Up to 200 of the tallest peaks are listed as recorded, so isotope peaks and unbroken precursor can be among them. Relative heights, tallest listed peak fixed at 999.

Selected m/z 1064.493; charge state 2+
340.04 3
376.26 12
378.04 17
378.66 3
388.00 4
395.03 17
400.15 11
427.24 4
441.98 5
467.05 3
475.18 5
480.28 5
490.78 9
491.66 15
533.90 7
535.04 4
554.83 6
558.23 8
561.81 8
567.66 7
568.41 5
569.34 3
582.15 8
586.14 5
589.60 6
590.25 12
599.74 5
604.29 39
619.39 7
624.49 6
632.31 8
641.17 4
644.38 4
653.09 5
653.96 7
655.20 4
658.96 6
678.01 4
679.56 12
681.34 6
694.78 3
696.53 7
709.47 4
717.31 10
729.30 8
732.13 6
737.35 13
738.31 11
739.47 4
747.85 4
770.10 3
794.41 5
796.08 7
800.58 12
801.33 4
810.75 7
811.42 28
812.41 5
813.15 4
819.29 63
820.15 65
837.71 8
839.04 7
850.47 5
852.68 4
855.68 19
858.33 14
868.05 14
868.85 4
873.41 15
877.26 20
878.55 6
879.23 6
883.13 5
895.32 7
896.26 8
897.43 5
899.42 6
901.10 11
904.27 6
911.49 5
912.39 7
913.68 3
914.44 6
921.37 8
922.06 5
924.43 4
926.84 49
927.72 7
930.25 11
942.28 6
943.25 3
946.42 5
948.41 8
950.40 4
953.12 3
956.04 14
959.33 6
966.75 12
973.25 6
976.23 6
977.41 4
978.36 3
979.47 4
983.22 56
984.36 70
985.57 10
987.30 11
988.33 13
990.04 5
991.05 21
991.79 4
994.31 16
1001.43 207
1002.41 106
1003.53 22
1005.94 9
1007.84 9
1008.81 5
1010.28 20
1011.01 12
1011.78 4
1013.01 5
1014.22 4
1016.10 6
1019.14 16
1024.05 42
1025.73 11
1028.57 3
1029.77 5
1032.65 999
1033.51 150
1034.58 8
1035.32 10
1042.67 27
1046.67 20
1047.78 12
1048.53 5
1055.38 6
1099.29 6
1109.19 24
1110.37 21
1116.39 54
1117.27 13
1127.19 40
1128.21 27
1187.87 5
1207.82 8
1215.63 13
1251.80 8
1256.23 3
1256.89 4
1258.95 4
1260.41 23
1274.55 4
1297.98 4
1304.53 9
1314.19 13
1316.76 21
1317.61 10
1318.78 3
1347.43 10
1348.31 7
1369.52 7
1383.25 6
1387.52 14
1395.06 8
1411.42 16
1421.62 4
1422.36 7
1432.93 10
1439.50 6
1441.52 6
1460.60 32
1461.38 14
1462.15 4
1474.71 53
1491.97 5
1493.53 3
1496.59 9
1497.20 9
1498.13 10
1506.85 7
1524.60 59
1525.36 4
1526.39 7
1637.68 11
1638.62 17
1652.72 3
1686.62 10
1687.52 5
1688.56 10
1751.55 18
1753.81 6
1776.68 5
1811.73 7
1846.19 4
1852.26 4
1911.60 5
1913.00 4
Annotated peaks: {"604.29": "y5", "811.42": "b14^2", "819.29": "y14^2", "926.84": "y16^2", "991.05": "y17^2", "1001.43": "y8", "1002.41": "y8 M+1", "1109.19": "b10-18", "1110.37": "b10-18 M+1", "1116.39": "y9", "1117.27": "y9 M+1", "1127.19": "b10", "1128.21": "b10 M+1", "1316.76": "y11", "1317.61": "y11 M+1", "1474.71": "y13", "1524.60": "b13"}
Sequence: M(+15.99)EVDYSATVDQRLPEC(+57.02)AK
Probability: 99%
Molecular formula: C88H142N24O33S2; Intensity explained: 23%; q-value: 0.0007; Species: Homo sapiens; Observed mass: 2126.971 Da

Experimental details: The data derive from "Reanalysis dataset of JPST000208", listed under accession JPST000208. Sample from Homo sapiens. Recorded for this sample: material: cultured cells; health: colorectal cancer; mixed cell lines: SW480 (non-metastatic) and SW620 (metastatic). Protease for the digest: trypsin. Which instrument? LTQ Orbitrap Velos. Fragment masses are of low resolution, good to about 0.5 m/z.